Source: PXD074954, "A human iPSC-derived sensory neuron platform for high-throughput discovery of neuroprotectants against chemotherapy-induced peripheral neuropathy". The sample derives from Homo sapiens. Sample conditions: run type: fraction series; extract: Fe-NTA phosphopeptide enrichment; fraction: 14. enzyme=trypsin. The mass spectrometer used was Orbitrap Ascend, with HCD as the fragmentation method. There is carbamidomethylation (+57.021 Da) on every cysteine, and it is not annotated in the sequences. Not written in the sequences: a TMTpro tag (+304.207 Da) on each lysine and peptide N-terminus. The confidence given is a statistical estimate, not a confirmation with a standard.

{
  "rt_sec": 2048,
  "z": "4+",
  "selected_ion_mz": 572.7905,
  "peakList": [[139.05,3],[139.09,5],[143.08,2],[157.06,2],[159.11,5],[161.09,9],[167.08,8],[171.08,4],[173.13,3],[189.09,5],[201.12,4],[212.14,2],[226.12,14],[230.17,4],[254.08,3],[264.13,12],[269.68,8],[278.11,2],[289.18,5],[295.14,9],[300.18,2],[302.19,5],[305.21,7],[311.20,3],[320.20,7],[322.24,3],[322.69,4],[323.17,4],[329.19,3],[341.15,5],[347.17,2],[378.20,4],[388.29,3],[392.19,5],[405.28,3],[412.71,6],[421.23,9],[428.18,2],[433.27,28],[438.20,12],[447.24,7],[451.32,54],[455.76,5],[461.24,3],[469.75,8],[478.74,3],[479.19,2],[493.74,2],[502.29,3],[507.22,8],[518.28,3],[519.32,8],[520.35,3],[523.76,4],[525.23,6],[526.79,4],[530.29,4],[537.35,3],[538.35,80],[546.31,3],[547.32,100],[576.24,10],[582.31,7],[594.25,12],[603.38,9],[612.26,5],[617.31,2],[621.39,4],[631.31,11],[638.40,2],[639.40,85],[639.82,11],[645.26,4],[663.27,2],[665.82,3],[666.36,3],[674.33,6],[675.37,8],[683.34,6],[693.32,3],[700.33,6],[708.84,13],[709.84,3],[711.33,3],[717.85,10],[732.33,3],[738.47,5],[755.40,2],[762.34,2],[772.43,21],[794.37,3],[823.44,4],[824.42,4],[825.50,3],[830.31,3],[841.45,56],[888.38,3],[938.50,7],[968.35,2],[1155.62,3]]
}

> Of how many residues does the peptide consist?
It contains 15 residues.

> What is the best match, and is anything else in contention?
QNPQS(ph)PPQDSSVTSK
Estimated probability: 0.99

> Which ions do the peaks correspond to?
161.09 is internal TS-CO, 171.08 is internal TS-H2O, 173.13 is internal VT-CO, 189.09 is internal TS, 201.12 is internal VT, 226.12 is internal PQ, 269.68 is y2++, 305.21 is cleaved tag, 311.20 is y3-H2O++, 320.20 is y3++, 323.17 is internal PPQ, 341.15 is internal PQD, 405.28 is a1, 428.18 is internal PQDS, 433.27 is b1, 438.20 is internal PPQD, 451.32 is y1, 519.32 is a2, 520.35 is y2-H2O, 525.23 is internal PPQDS, 530.29 is b2-NH3, 538.35 is y2, 547.32 is b2, 612.26 is internal PPQDSS, 621.39 is y3-H2O, 639.40 is y3, 666.36 is y10-H2O++, 675.37 is y10++, 738.47 is y4, 755.40 is b4-NH3, 772.43 is b4, 825.50 is y5, 841.45 is b5-H3PO4, 938.50 is b6-H3PO4, 1155.62 is y8

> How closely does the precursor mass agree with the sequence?
The calculated m/z comes out at 572.7908, for an error of -0.6 ppm.

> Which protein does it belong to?
Protein deacetylase HDAC6 (HDAC6, Q9UBN7), residues 18 to 32.

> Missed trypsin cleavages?
None present.

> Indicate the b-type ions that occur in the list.
b1, b2 and b4.